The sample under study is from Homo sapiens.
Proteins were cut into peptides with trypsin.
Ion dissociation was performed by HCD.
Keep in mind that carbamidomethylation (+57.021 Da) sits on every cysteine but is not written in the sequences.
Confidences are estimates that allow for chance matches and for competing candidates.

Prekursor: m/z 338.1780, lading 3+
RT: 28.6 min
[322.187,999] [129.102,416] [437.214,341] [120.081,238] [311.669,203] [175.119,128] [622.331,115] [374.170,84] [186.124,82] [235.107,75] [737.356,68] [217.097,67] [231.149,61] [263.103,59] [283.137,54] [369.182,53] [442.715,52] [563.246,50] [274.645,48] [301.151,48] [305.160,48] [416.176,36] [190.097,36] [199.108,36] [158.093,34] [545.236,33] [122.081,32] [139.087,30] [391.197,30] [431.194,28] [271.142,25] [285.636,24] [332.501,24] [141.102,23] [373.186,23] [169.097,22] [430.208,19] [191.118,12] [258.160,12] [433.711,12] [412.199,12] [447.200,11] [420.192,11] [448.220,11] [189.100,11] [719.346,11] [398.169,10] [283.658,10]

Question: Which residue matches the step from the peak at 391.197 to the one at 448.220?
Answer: The gap comes to 57.023. The residue that fits is glycine (G), residue mass 57.021.

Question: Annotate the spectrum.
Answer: 175.119: y1 | 322.187: y2 | 437.214: y3 | 622.331: y5 | 311.669: y5(2+) | 737.356: y6 | 369.182: y6(2+) | 442.715: y7(2+) | 391.197: b3 | 448.220: b4 | 158.093: y1-NH3 | 305.160: y2-NH3 | 420.192: y3-NH3 | 274.645: y4-NH3(2+) | 719.346: y6-H2O | 433.711: y7-H2O(2+) | 258.160: b2-H2O | 373.186: b3-H2O | 374.170: b3-NH3 | 430.208: b4-H2O | 431.194: b4-NH3 | 332.501: precursor-NH3(3+) | 186.124: internal GK | 235.107: internal FD-CO | 263.103: internal FD | 301.151: internal DGK | 416.176: internal DGKD | 120.081: imm. F

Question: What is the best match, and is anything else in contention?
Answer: KFDGKDFR (near certain)

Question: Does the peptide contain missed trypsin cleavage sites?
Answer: 2 (after K1 and K5).